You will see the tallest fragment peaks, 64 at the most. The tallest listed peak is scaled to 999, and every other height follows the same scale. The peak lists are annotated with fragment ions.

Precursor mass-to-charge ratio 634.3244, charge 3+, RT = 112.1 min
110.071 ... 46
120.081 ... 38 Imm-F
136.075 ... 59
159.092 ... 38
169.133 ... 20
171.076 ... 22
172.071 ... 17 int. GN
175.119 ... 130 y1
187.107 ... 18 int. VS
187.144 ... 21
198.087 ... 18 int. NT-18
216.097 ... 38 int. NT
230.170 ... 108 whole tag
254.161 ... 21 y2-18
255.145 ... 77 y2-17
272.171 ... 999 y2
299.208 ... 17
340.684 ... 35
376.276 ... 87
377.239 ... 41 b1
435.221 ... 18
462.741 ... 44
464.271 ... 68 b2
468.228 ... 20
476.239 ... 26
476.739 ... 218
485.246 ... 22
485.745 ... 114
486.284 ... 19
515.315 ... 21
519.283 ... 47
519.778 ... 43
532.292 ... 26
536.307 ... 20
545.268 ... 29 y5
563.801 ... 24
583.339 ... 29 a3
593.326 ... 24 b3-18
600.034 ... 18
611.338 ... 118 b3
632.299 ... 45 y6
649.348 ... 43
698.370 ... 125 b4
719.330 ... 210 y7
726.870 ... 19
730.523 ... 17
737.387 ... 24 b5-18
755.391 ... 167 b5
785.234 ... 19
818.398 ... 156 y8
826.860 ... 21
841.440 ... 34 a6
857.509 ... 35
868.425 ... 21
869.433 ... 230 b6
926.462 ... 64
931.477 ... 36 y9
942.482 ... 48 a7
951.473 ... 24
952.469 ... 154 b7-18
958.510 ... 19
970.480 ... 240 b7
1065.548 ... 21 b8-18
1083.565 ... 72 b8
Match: [TMT6plex]-FSFSGNTLVSSSADPR
ID confidence: 99%
Competing matches: nothing close
Modified residues: a TMT 6/10/11-plex tag on the N-terminus; Theoretical neutral mass: 1899.9529 Da; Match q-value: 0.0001

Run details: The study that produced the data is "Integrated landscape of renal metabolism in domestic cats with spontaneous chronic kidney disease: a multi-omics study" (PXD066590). The sample was prepared from Felis catus. The sample: material: kidney medulla. Proteins were digested with trypsin. The data come from Orbitrap Fusion Lumos.